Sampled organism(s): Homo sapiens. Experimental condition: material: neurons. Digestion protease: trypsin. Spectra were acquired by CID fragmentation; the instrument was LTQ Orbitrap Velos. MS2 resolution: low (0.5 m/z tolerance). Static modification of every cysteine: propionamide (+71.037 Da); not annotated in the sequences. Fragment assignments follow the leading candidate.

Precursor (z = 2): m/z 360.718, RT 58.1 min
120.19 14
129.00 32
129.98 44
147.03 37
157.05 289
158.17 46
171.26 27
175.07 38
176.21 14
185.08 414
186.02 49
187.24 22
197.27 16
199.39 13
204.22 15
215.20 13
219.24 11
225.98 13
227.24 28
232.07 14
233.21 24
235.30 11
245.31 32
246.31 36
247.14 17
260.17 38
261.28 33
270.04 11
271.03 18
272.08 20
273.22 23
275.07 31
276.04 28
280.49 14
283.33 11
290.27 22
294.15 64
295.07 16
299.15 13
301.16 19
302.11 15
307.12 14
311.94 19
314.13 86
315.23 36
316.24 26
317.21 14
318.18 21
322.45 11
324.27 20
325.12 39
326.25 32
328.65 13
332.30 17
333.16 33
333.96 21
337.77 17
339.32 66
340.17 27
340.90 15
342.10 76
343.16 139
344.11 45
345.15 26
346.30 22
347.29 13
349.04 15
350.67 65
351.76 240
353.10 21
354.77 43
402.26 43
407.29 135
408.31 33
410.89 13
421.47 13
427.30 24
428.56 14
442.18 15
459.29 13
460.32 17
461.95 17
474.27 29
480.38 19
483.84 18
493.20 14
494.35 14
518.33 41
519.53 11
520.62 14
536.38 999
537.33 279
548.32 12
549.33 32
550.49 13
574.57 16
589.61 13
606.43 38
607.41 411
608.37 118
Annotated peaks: nothing assigned
Top hit: none found